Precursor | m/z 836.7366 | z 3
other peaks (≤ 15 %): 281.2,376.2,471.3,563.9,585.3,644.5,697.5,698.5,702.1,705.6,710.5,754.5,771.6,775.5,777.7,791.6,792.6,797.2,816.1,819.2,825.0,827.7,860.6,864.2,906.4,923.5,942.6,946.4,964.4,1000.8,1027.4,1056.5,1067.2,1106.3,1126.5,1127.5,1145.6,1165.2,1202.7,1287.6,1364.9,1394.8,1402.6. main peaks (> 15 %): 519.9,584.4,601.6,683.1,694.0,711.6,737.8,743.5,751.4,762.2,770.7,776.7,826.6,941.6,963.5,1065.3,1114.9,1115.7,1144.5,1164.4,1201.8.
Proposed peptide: (+229.16)-QLIIEDPYYGNDSDFEVVY
ID confidence: 0.90
Monoisotopic mass: 2507.1947 Da
Explained intensity: 51%
Cleavages seen: 12 of 18
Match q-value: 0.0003
Measured neutral mass: 2507.188 Da
Peptide ends: one end was not made by the enzyme
Residues the ladder does not order: Q1-L2, N11-E16
Assignments: b17++ (1114.9) | b9++ (683.1) | b18++ (1164.4) | b6 (941.6) | b16++ (1065.3) | b8++ (601.6) | b5 (826.6) | b8 (1201.8) | b7++ (519.9) | b3 (584.4) | b10++ (711.6) | y10 (1144.5) | b4 (697.5) | b6 M+1 (942.6) | b9 (1364.9) | b5 M+1 (827.7) | y10-H2O (1126.5) | y2 (281.2) | b8 M+1 (1202.7) | y10 M+1 (1145.6) | b2 (471.3) | b6-H2O (923.5) | b4 M+1 (698.5) | b13-H2O++ (860.6) | b3 M+1 (585.3)

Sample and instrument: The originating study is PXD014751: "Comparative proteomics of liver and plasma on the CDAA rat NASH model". The material is from Rattus norvegicus. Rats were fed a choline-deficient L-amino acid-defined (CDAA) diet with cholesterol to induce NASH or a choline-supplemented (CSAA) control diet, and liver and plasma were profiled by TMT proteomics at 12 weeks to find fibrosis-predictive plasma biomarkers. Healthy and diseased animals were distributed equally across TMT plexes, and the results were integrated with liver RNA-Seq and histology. Recorded for this sample: strain: Han Wistar (RjHan:WI); time: 12 weeks on diet; diet: CDAA and CSAA animals mixed in one TMT plex. enzyme=trypsin. Mass spectrometer: Orbitrap Fusion Lumos. Fragmentation method: CID. MS2 resolution: low (0.5 m/z tolerance).